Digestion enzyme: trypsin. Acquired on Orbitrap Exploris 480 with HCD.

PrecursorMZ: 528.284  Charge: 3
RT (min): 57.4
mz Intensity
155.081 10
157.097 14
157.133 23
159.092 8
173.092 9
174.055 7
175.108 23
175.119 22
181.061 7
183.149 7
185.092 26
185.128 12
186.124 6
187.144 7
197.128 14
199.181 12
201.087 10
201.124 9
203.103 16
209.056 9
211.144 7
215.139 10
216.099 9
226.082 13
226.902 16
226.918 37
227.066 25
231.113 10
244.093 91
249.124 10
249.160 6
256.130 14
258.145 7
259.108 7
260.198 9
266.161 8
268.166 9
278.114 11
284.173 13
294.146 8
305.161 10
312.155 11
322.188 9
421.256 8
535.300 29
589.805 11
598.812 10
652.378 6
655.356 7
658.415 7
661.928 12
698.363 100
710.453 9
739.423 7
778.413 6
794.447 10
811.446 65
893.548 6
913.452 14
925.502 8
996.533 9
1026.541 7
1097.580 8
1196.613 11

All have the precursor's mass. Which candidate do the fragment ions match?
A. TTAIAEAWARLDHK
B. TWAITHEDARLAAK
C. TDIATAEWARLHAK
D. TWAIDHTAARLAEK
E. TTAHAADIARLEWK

Pick A, TTAIAEAWARLDHK. Matched b and y fragment ions: 8 for A, 0 for B, 0 for C, 0 for D and 2 for E.

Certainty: near certain
Labelled peaks: 284.17 [y2]; 739.42 [y6]; 925.50 [y7]; 996.53 [y8]; 1196.61 [y10]; 598.81 [y10^2+]; 655.36 [y11^2+]; 203.10 [b2]; 266.16 [y2-H2O]; 589.81 [y10-H2O^2+]; 185.09 [b2-H2O]; 256.13 [b3-H2O]; 175.11 [a2]; 159.09 [imm(W)]